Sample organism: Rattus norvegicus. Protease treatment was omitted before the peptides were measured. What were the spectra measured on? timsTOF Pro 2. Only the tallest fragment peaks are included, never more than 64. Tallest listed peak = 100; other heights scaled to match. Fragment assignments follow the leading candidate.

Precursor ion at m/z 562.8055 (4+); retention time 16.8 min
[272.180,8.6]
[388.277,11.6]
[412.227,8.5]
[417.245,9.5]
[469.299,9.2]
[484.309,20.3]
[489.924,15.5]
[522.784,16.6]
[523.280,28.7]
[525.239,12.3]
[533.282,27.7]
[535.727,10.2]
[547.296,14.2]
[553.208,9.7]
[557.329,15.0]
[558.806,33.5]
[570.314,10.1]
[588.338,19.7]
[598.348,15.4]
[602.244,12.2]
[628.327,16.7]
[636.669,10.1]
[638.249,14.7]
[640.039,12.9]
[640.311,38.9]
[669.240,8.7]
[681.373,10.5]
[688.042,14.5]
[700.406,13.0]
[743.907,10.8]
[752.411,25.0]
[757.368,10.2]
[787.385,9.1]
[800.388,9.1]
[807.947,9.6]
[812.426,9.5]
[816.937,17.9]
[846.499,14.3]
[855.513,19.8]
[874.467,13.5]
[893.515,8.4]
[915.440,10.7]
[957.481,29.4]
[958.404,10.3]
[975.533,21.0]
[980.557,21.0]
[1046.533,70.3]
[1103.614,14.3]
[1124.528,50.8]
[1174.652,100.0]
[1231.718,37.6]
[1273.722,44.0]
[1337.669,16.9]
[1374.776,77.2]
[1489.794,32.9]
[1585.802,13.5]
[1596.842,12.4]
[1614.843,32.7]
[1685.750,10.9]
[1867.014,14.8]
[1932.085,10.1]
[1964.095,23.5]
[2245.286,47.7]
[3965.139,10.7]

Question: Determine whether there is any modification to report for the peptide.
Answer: The answer is no.

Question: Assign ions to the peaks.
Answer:
y3 +KLK	388.277
y7	846.499
y9 +KE	1103.614
y10 +A	1174.652
y12 +TV	1374.776
y13++ +E	752.411
y14++ +E	816.937
y17 +VSI	1932.085
b8	874.467
b9 +T	975.533
b12 +VAK	1273.722
y6-NH3	700.406
y13-NH3++	743.907
y14-H2O	1614.843
y14-H2O++	807.947
b6-H2O	598.348
b9-H2O	957.481
b12-H2O++	628.327
b14-H2O++	757.368

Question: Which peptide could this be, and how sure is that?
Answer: TSKVSIEETVAKEEESLKLK (99%)

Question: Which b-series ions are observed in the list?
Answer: b8, b9 and b12.

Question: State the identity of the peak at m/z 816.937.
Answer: The identity of the m/z 816.937 peak is y14++: the last 14 residues (EETVAKEEESLKLK), charge 2+.